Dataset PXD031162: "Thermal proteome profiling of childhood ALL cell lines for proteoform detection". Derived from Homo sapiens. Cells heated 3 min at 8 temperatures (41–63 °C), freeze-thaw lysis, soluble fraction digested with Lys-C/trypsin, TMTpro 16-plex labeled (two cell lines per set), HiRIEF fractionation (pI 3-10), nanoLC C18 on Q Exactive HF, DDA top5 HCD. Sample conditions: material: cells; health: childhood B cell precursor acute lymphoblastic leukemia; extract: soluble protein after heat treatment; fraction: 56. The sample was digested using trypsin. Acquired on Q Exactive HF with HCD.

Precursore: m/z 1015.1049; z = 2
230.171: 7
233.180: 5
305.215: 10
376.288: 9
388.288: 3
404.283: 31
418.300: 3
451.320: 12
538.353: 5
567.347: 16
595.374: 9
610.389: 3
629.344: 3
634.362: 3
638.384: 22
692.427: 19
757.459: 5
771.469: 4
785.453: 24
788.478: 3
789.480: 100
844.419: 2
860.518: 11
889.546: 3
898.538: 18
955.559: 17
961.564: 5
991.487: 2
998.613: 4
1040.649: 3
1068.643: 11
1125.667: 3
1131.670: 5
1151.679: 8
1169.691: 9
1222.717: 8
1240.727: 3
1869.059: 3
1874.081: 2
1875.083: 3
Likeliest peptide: (+304.21)-VYAFLGLTAPPGSK(+304.21) - very strong
Molecular formula: C84[13C]14H155N17[15N]4O24
Precursor mass error: +2.3 ppm
Bond coverage: 13 of 13
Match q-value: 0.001
Organism: Homo sapiens
Order taken from the database: none
Interpreted peaks: y5 (789.480); b1 (404.283); b4 (785.453); b3 (638.384); y4 (692.427); b5 (898.538); b6 (955.559); b2 (567.347); y1 (451.320); b7 (1068.643); y6 (860.518); cleaved tag (305.215); b8 (1169.691); a1 (376.288); y3 (595.374); b8-H2O (1151.679); b9-H2O (1222.717); y9 (1131.670); a4 (757.459); y7 (961.564); y2 (538.353); y5-H2O (771.469); a7 (1040.649); b9 (1240.727); a3 (610.389)